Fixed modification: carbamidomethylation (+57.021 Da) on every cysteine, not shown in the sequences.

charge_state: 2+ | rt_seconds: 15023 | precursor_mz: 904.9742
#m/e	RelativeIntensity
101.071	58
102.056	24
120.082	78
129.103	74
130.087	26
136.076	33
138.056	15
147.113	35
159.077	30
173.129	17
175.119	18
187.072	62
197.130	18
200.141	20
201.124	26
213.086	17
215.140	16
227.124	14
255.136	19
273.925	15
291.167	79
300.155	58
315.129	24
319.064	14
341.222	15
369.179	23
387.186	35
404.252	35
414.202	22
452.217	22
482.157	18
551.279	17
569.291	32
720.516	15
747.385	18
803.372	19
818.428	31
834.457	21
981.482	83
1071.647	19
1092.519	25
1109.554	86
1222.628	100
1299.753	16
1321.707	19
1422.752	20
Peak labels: 1222.628 is y11, 1109.554 is y10, 981.482 is y9, 291.167 is y3, 129.103 is y1-H2O, 187.072 is b2, 101.071 is immonium Q, 300.155 is b3, 147.113 is y1, 404.252 is y4, 387.186 is b4, 136.076 is immonium Y, 569.291 is b6-H2O, 818.428 is y8, 159.077 is a2, 130.087 is y1-NH3, 201.124 is internal LS, 1092.519 is y10-NH3, 102.056 is immonium E, 369.179 is b4-H2O, 1422.752 is y13, 1321.707 is y12, 747.385 is y7, 173.129 is internal LS-CO, 341.222 is internal VLQ
Possible peptides:
  DALSTVLQYAEDVLSGK (confidence 99%)
Modified residues: none; Elemental formula: C79H129N19O29; Calculated mass: 1807.9204 Da; Matched intensity: 70%; Protein: Eukaryotic translation initiation factor 3 subunit F (EIF3F, O00303); Taxon: Homo sapiens; Measured neutral mass: 1807.934 Da

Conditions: The sample material stems from Homo sapiens. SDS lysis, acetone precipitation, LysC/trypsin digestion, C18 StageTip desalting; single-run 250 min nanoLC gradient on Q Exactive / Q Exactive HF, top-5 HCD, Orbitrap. Conditions of this sample: material: cell line; clinical group: cervical cancer; strain: ME180C13. Fragmentation method: HCD.